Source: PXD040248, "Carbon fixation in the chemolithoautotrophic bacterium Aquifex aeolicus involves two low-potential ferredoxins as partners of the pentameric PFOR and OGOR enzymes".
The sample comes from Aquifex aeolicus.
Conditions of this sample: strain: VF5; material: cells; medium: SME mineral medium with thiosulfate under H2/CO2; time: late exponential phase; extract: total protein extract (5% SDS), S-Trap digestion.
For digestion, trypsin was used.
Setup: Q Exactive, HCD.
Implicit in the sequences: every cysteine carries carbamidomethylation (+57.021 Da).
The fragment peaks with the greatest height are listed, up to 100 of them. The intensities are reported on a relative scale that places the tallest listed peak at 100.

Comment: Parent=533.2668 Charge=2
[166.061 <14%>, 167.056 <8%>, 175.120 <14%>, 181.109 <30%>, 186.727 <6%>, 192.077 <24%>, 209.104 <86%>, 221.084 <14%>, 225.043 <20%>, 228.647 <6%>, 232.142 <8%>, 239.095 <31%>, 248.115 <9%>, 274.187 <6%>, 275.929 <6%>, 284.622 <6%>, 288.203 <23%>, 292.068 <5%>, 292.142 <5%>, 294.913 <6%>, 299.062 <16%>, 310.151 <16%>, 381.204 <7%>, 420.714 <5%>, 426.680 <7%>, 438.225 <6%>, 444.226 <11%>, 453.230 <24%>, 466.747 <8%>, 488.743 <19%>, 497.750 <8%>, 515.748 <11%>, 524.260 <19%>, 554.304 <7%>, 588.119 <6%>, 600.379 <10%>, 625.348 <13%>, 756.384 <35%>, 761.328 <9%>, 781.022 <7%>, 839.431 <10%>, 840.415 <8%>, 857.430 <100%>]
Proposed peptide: AHTMAHEIR
Confidence in the match: 99%
PTMs: none; Monoisotopic mass: 1064.5185 Da; Precursor error: +0.5 ppm; Protein: Malonyl CoA-acyl carrier protein transacylase (fabD, O67041); Location: 251-259; Taxon: Aquifex aeolicus
Matched peaks: 175.120 is y1, 288.203 is y2, 554.304 is y4, 625.348 is y5, 756.384 is y6, 857.430 is y7, 497.750 is y8++, 209.104 is b2, 310.151 is b3, 488.743 is y8-H2O++, 292.142 is b3-H2O, 181.109 is a2, 524.260 is prec-H2O++